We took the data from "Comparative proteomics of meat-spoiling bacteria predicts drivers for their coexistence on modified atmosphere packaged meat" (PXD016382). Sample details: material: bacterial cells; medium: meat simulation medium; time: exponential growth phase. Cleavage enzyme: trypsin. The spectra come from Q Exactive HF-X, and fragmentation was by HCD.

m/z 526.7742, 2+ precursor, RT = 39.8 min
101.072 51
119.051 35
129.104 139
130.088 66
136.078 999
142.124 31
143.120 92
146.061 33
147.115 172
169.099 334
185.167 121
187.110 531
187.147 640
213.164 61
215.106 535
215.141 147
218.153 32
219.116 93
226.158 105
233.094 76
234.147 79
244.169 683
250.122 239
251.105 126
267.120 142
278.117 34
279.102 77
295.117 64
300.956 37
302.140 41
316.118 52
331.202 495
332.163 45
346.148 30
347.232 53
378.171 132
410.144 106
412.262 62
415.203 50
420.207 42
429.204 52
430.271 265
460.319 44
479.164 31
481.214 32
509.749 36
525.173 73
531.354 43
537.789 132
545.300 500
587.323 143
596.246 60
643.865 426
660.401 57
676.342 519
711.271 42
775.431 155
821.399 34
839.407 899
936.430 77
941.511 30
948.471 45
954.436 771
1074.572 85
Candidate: NYDEALLSK
Chance of being right: 99%
Not ruled out: none close
Monoisotopic mass: 1051.5186 Da
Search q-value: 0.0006
From protein: Type III restriction-modification system methylation subunit (mod, A0A1Z5AXG4)
Location: 25-33
Neutral mass: 1051.534 Da
Fragment assignments:
m/z 129.104: y1-H2O+
m/z 130.088: y1-NH3+
m/z 136.078: imm. Y
m/z 147.115: y1+
m/z 234.147: y2+
m/z 250.122: a2+
m/z 278.117: b2+
m/z 347.232: y3+
m/z 460.319: y4+
m/z 531.354: y5+
m/z 660.401: y6+
m/z 775.431: y7+
Likely interfering peptide: VDYMDVSPK/2 at m/z 527.26, with b2+ 215.106, y2+ 244.169, y3+ 331.202, b3+ 378.171, y4+ 430.271, y5+ 545.300, y6+ 676.342, y7+ 839.407, y8+ 954.436